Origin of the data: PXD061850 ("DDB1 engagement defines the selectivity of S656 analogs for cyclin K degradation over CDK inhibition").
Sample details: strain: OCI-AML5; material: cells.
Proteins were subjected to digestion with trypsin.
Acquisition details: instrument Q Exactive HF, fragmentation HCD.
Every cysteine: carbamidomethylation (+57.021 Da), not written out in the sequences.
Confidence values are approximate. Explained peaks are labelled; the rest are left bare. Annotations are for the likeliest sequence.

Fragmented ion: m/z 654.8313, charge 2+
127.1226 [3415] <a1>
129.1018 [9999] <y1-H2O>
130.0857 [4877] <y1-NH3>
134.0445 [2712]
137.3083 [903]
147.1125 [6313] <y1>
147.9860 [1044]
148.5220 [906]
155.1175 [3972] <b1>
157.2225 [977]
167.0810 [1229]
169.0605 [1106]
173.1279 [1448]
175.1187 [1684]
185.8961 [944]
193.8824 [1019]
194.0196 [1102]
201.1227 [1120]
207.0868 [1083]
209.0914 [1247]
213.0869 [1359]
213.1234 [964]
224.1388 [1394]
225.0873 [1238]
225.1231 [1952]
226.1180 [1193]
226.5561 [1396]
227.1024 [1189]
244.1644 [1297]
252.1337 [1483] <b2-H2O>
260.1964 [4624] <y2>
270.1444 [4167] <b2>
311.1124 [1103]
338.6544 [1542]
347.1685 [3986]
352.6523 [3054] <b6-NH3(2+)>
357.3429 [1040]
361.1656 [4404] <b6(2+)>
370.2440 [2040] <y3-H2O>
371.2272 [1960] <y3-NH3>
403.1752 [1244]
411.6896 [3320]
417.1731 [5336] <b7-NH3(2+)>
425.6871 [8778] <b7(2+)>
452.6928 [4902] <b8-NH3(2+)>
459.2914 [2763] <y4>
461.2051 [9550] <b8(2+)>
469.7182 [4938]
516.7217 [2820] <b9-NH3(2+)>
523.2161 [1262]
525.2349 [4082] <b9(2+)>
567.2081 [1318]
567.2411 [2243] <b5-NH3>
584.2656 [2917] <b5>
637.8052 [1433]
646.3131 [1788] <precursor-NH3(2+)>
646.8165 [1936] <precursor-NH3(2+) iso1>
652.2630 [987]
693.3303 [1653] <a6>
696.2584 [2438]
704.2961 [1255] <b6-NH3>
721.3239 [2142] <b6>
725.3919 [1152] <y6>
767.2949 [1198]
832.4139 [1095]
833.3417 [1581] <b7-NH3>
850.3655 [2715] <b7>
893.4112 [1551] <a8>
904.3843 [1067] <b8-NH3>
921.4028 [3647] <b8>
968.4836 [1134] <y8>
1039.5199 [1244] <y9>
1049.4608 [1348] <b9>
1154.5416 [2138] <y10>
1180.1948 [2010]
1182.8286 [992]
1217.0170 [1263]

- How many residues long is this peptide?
  11 amino acid residues.

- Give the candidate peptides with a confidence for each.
  [Delta:H(2)C(2)]-KDAENHEAQLK
Certainty: probable, 90%
Also possible: -

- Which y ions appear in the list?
  y1, y2, y4, y6, y8, y9 and y10.

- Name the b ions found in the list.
  b1, b2, b5, b6, b7, b8 and b9.

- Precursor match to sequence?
  The calculated m/z is 654.8308, so the error is +0.8 ppm.